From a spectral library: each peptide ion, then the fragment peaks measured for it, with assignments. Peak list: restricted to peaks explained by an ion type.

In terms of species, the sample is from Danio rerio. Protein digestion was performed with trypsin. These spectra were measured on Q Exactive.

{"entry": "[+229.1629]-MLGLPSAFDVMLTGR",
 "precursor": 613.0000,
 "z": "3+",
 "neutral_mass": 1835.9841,
 "data": [[104.054, 7, "imm(M)"], [112.087, 3, "imm(R-NH3)"], [120.081, 45, "imm(F)"], [157.097, 8, "int PS-CO"], [158.093, 9, "y1-NH3"], [159.077, 3, "int SA"], [167.082, 23, "int PS-H2O"], [175.119, 14, "y1"], [185.092, 4, "int PS"], [215.113, 3, "y2-NH3"], [217.138, 3, "int ML-CO"], [230.171, 25, "tag ion"], [232.141, 4, "y2"], [238.119, 8, "int PSA-H2O"], [245.132, 2, "int ML"], [256.130, 3, "int PSA"], [263.103, 6, "int FD"], [316.162, 9, "y3-NH3"], [333.188, 12, "y3"], [333.216, 11, "a1"], [361.211, 19, "b1"], [362.171, 3, "int FDV"], [421.174, 3, "int SAFD"], [429.248, 4, "y4-NH3"], [446.273, 16, "y4"], [446.300, 3, "a2"], [474.295, 23, "b2"], [503.321, 3, "a3"], [518.222, 4, "int PSAFD"], [531.317, 100, "b3"], [577.313, 27, "y5"], [616.407, 28, "a4"], [644.401, 69, "b4"], [676.382, 30, "y6"], [791.410, 21, "y7"], [810.476, 9, "b6-H2O"], [828.488, 8, "b6"], [938.477, 10, "y8"], [1009.520, 7, "y9"], [1096.546, 8, "y10"]]}
Confidence: confident

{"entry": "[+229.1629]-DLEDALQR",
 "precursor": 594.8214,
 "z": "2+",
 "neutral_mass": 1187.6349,
 "data": [[101.072, 14, "imm(Q)"], [175.119, 48, "y1"], [230.170, 100, "tag ion"], [345.198, 33, "b1"], [487.299, 26, "y4"], [587.324, 9, "b3"], [602.324, 10, "y5"], [702.351, 86, "b4"], [773.388, 38, "b5"], [844.451, 27, "y7"]]}
Confidence: confident

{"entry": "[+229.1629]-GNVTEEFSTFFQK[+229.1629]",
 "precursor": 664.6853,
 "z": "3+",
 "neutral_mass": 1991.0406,
 "data": [[120.081, 100, "imm(F)"], [230.170, 50, "tag ion"], [376.277, 39, "y1"], [472.307, 11, "a3"], [500.304, 12, "b3"], [504.337, 17, "y2"], [651.404, 29, "y3"], [730.396, 15, "b5"], [859.438, 33, "b6"]]}
Confidence: confident